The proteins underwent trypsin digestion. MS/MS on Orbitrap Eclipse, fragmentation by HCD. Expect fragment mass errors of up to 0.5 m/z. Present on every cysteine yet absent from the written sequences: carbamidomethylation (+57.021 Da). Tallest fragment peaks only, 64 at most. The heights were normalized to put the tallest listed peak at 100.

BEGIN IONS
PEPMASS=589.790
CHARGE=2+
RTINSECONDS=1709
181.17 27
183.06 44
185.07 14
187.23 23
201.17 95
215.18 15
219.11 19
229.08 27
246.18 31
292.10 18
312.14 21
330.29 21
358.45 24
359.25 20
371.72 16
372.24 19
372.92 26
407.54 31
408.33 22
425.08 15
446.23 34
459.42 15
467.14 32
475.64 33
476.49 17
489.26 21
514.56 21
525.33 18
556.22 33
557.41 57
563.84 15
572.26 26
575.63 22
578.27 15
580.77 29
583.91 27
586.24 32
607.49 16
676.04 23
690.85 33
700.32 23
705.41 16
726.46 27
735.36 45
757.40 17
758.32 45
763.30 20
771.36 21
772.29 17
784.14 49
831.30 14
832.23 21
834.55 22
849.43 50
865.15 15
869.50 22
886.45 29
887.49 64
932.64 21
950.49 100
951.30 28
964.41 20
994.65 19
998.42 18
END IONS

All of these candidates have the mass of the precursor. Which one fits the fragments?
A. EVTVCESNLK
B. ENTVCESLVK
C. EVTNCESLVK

Option: C; peptide: EVTNCESLVK.

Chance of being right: 99%
Assigned peaks:
m/z 246.18: y2 +VK
m/z 359.25: y3 +L
m/z 446.23: y4 +S
m/z 735.36: y6 +CE
m/z 849.43: y7 +N
m/z 950.49: y8 +T
m/z 475.64: y8++
m/z 525.33: y9++ +V
m/z 229.08: b2 +EV
m/z 330.29: b3 +T
m/z 312.14: b3-H2O
m/z 586.24: b5-H2O
m/z 201.17: a2
m/z 580.77: p-H2O++
m/z 951.30: y8 iso1